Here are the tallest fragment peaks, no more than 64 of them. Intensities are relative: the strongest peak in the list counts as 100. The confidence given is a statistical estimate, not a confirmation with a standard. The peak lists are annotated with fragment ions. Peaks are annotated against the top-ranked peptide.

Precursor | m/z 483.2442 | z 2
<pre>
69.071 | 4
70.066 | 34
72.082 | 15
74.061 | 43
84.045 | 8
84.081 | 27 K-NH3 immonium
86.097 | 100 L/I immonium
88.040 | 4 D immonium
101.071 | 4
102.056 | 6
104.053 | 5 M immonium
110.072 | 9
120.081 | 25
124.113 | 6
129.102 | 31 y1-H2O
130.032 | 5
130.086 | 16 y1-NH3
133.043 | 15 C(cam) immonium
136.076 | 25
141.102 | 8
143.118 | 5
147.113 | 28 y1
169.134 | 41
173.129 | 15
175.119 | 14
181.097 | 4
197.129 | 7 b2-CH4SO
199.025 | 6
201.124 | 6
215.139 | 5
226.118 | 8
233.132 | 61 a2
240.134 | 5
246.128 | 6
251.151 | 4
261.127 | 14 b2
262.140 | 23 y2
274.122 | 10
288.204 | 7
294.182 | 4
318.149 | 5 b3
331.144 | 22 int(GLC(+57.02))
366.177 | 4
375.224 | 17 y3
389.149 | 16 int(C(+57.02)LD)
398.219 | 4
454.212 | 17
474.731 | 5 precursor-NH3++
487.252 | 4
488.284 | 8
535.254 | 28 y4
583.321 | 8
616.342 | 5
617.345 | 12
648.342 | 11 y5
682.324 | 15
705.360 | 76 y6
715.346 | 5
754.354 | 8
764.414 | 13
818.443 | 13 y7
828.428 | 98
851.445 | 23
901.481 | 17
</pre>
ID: M(+15.99)LGLC(+57.02)LDK [firm, 99%]
Modifications: oxidation on M1 and carbamidomethylation on C5
Calculated monoisotopic mass: 964.4722 Da
Error: +1.7 ppm
Intensity explained: 48%
Backbone bonds with an ion: 7 of 7
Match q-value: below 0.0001
Residues whose order the peaks leave open: none

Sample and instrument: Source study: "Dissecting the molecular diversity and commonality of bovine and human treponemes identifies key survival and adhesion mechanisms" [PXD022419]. Sample conditions: organism: Treponema phagedenis; material: cell pellet. Digestion enzyme: trypsin. What were the spectra measured on? Q Exactive.